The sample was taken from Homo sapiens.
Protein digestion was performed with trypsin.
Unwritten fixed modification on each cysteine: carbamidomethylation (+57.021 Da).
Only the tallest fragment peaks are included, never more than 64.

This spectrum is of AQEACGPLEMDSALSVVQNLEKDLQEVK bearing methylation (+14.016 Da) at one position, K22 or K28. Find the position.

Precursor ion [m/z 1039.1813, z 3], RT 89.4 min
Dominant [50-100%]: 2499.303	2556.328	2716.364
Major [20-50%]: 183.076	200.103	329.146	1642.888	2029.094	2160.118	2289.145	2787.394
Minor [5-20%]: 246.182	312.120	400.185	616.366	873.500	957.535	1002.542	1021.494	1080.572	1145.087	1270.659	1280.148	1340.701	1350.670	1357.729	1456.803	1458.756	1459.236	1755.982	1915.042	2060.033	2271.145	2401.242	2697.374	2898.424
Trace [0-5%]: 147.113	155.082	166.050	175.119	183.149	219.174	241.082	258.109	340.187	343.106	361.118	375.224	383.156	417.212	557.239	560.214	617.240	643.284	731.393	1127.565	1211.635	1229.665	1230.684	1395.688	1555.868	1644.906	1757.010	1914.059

The peptide is AQEACGPLEMDSALSVVQNLEK(me)DLQEVK, with the modification on K22. For y2 at 246.182, y5 at 616.366 and y6 at 731.393, K22 gives a match and placement on K28 gives none.

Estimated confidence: probable, 90%
Matched peaks: 147.11 = y1; 246.18 = y2; 375.22 = y3; 616.37 = y5; 731.39 = y6; 873.50 = y7; 1002.54 = y8; 1229.67 = y10; 1357.73 = y11; 1456.80 = y12; 1555.87 = y13; 1642.89 = y14; 1755.98 = y15; 1914.06 = y17; 957.54 = y17++; 2029.09 = y18; 2160.12 = y19; 1080.57 = y19++; 2289.15 = y20; 1145.09 = y20++; 2499.30 = y22; 2556.33 = y23; 2716.36 = y24; 2787.39 = y25; 200.10 = b2; 329.15 = b3; 400.19 = b4; 560.21 = b5; 617.24 = b6; 1340.70 = y11-NH3; 2271.15 = y20-H2O; 2898.42 = y26-H2O; 183.08 = b2-NH3; 312.12 = b3-NH3; 383.16 = b4-NH3; 155.08 = int(GP); 258.11 = int(QE); 340.19 = int(PLE); 343.11 = int(EAC-H2O); 361.12 = int(EAC)